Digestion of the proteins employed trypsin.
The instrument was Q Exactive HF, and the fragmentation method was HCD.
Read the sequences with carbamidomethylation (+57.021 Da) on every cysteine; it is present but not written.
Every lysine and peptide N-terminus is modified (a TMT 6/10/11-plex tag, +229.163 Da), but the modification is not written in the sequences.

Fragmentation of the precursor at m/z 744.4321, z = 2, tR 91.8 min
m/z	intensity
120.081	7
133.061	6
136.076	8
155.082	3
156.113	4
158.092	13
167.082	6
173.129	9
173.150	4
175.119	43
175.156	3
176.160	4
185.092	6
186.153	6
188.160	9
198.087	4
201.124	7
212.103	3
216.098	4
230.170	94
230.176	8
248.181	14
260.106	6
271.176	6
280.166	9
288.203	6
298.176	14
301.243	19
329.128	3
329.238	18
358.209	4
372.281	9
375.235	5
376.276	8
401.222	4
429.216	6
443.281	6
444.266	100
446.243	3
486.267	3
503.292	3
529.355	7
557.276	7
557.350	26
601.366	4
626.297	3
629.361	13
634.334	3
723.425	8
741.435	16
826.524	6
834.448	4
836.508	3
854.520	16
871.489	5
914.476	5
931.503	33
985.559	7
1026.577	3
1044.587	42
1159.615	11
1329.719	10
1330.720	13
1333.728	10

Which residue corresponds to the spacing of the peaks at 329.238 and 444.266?
They sit 115.028 apart, and that matches aspartate (D) (residue mass 115.027).

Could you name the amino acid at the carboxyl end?
Arginine [R].

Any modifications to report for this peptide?
No, none to report.

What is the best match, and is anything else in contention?
1) VDIPSLMQSIR [90%]

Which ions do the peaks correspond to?
158.092 = y1-17; 167.082 = int. PS-18; 173.129 = int. SL-28; 175.119 = y1; 185.092 = int. PS; 198.087 = int. QS-18; 201.124 = int. SL; 216.098 = int. QS; 230.170 = whole tag; 260.106 = int. MQ; 271.176 = y2-17; 280.166 = int. IPS-18; 288.203 = y2; 298.176 = int. IPS; 301.243 = a1; 329.238 = b1; 358.209 = y3-17; 375.235 = y3; 429.216 = int. PSLM; 444.266 = b2; 486.267 = y4-17; 503.292 = y4; 529.355 = a3; 557.276 = int. PSLMQ; 557.350 = b3; 634.334 = y5; 723.425 = b5-18; 741.435 = b5; 826.524 = a6; 834.448 = y7; 836.508 = b6-18; 854.520 = b6; 914.476 = y8-17; 931.503 = y8; 985.559 = b7; 1026.577 = y9-18; 1044.587 = y9; 1159.615 = y10

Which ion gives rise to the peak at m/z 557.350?
Ion b3 is the peak at m/z 557.350: the first 3 residues (VDI), charge 1+.

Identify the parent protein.
Protein O-linked-mannose beta-1,4-N-acetylglucosaminyltransferase 2 (Pomgnt2, Q8BW41), residues 452 to 462.

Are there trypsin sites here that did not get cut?
No, none.

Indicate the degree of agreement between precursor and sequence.
m/z calculated: 744.4263. Resulting error: +7.8 ppm.